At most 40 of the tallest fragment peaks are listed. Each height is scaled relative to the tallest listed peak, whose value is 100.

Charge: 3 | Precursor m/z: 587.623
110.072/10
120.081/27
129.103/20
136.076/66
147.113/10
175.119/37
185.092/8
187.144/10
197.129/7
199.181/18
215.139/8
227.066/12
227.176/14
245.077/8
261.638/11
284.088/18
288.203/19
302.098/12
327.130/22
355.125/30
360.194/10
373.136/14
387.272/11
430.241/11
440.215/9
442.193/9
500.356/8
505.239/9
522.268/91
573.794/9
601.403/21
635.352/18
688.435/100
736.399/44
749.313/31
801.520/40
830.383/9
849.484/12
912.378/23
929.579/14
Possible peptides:
1. KM(ox)EDASAYLTLPSYR, high
Modifications: oxidation on M2; Elemental formula: C77H121N19O26S; Theoretical neutral mass: 1759.8451 Da; Cleavages seen: 6 of 14; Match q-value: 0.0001; From protein: Dedicator of cytokinesis protein 2 (Dock2, Q8C3J5); Residues: 558-572; Precursor neutral mass: 1759.847 Da
Explained peaks: 136.076 [Imm-Y], 175.119 [y1], 185.092 [internal-PS], 187.144 [internal-LT-28], 197.129 [internal-LT-18], 215.139 [internal-LT], 261.638 [y4^2], 360.194 [y6-17^2], 505.239 [y4-17], 522.268 [y4], 635.352 [y5], 736.399 [y6], 749.313 [b7], 849.484 [y7], 912.378 [b8]
Another precursor seems to contribute: EDGAISTIVLR, 2+, precursor 587.33. Ions: 245.077 [b2], 288.203 [y2], 302.098 [b3], 373.136 [b4], 387.272 [y3], 500.356 [y4], 601.403 [y5], 688.435 [y6], 801.520 [y7], 929.579 [y9]

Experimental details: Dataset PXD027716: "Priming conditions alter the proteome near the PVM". The sample originates from Mus musculus. The digesting enzyme was trypsin. MS/MS on Q Exactive HF, fragmentation by HCD.